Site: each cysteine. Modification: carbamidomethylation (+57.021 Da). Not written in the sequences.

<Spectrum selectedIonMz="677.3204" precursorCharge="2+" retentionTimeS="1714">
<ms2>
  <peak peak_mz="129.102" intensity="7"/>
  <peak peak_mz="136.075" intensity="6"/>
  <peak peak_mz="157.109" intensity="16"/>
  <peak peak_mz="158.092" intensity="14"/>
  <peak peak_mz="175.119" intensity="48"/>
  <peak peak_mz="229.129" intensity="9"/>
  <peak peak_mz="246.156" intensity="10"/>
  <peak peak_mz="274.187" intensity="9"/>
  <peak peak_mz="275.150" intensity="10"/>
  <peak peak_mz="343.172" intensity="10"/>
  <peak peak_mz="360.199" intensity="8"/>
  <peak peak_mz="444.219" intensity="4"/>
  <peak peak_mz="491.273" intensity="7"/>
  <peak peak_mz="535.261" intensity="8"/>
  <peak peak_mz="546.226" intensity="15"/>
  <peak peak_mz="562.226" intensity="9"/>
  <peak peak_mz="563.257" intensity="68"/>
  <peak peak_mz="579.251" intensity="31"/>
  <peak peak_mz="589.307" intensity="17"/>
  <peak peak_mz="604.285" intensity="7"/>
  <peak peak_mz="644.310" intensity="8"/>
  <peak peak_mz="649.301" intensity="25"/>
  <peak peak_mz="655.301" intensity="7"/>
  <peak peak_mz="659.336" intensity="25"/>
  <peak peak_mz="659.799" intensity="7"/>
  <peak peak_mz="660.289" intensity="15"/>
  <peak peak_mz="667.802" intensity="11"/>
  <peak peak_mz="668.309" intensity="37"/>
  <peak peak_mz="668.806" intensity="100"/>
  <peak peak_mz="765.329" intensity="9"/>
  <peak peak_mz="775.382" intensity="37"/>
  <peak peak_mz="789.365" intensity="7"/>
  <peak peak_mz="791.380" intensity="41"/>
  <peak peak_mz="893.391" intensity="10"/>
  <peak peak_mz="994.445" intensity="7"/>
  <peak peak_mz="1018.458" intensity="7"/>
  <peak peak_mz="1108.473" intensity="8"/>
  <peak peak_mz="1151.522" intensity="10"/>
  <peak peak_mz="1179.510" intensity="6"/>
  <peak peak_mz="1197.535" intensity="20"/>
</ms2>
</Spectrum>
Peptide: RYQDW(+15.99)GATNAR
Est. probability: 0.70
What each peak is:
y(1) 175.119
y(2) 246.156
y(3) 360.199
y(6) 589.307
y(7) 791.380
y(10) 1197.535
b(4) 563.257
b(5) 765.329
b(7) 893.391
b(8) 994.445
b(9) 1108.473
b(10) 1179.510
y(1)-H2O 157.109
y(1)-NH3 158.092
y(2)-NH3 229.129
y(3)-NH3 343.172
y(4)-NH3 444.219
b(4)-NH3 546.226
a(4) 535.261
a(10) 1151.522
p-H2O²⁺ 668.309
p-NH3²⁺ 668.806
imm(Y) 136.075

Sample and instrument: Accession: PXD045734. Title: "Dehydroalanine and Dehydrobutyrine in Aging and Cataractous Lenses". Sample from Homo sapiens. Conditions of this sample: material: lens fiber cells; extract: urea-insoluble fraction; lens region: inner nucleus. The enzyme used for digestion was trypsin. Fragmentation: HCD; instrument: Q Exactive.